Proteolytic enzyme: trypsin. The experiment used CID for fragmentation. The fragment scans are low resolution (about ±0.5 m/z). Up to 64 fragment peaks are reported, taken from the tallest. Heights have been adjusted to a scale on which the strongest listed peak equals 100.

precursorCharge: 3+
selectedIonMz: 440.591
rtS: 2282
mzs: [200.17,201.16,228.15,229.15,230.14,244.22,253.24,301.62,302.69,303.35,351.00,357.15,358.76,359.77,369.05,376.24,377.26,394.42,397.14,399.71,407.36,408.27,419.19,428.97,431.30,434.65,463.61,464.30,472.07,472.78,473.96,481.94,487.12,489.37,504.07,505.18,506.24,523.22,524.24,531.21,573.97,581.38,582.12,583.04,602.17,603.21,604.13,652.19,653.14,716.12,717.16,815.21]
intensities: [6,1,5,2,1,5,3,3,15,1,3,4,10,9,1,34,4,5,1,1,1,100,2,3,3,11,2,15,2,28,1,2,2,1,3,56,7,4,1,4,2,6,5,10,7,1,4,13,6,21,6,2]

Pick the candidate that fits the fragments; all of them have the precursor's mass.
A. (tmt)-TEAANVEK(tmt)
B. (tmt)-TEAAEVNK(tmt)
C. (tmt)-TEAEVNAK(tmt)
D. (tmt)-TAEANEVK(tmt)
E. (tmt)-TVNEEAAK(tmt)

A

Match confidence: 99%
Ions assigned: 253.24 -> y2++, 301.62 -> b4++, 302.69 -> y3++, 358.76 -> b5++, 376.24 -> y1, 377.26 -> y1 iso1, 408.27 -> b6++, 434.65 -> parent-H2O+++, 472.78 -> b7++, 505.18 -> y2, 506.24 -> y2 iso1, 531.21 -> b3, 602.17 -> b4, 603.21 -> b4 iso1, 604.13 -> y3, 716.12 -> b5, 717.16 -> b5 iso1